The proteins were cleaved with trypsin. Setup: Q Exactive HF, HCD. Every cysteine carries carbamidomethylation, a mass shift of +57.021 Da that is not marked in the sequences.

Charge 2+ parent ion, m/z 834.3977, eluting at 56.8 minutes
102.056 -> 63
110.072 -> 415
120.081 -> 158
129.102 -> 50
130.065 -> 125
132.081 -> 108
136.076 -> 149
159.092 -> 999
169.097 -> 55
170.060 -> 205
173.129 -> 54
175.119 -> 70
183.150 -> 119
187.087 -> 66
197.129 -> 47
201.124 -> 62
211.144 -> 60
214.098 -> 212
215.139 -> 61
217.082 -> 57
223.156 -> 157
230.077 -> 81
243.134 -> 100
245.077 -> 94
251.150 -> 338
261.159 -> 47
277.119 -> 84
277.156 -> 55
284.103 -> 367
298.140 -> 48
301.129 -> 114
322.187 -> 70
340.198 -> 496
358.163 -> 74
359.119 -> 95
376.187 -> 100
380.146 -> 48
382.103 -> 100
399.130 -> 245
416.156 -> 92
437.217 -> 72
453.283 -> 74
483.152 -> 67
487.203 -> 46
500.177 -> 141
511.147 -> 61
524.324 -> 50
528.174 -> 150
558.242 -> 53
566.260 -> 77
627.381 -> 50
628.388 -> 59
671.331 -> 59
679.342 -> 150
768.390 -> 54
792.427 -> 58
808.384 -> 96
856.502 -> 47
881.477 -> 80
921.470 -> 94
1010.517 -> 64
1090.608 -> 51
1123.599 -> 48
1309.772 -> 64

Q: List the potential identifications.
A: WNDELELEDAIHIA (almost certain)

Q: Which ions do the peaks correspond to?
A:
- Imm-E, 102.056
- Imm-H, 110.072
- Imm-W, 159.092
- int. EL-CO, 215.139
- int. DE-CO, 217.082
- int. IH-CO, 223.156
- int. ND, 230.077
- int. EL, 243.134
- int. DE, 245.077
- int. IH, 251.150
- b(2)-NH3, 284.103
- b(2), 301.129
- y(3)-H2O, 322.187
- y(3), 340.198
- int. DEL, 358.163
- int. NDE, 359.119
- b(3)-NH3, 399.130
- b(3), 416.156
- int. DAIH, 437.217
- y(4), 453.283
- int. DELE, 487.203
- y(5), 524.324
- b(4)-NH3, 528.174
- y(7), 768.390
- y(8), 881.477
- y(9), 1010.517
- y(10), 1123.599

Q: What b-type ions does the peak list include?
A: b2 and b3.